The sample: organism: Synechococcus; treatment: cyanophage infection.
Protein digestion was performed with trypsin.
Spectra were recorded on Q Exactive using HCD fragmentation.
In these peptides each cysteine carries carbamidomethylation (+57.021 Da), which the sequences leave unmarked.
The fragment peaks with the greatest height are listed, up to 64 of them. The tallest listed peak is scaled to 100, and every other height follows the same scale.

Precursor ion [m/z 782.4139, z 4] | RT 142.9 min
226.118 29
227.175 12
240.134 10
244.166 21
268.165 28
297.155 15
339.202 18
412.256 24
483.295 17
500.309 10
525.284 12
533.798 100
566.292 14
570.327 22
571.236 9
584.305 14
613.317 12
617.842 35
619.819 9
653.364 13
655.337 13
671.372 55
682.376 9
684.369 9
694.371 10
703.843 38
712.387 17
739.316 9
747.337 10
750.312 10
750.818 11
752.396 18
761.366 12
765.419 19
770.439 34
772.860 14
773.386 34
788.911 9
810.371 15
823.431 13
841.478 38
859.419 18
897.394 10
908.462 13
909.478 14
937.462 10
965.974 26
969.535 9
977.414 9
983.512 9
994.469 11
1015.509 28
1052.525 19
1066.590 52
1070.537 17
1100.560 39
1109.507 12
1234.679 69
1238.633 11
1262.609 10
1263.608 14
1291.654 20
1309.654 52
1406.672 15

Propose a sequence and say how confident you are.
  ILSVSPAGEESPAAPVAASSAPAPQAVTSAPAPK 0.99

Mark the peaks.
244.166 y2
412.256 y4
483.295 y5
570.327 y6
671.372 y7
770.439 y8
841.478 y9
969.535 y10
1066.590 y11
533.798 y11^2
1234.679 y13
617.842 y13^2
653.364 y14^2
227.175 b2
500.309 b5
983.512 b10
1070.537 b11
1238.633 b13
1309.654 b14
525.284 y11-NH3^2
1052.525 b11-H2O
1291.654 b14-H2O
226.118 internal-PQ
240.134 internal-PAA
268.165 internal-APV
297.155 internal-APQ
339.202 internal-AAPV
571.236 internal-PAGEES
584.305 internal-PQAVTS

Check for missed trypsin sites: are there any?
No site was missed.

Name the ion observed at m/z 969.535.
The ion y10 accounts for m/z 969.535: the last 10 residues (QAVTSAPAPK), charge 1+.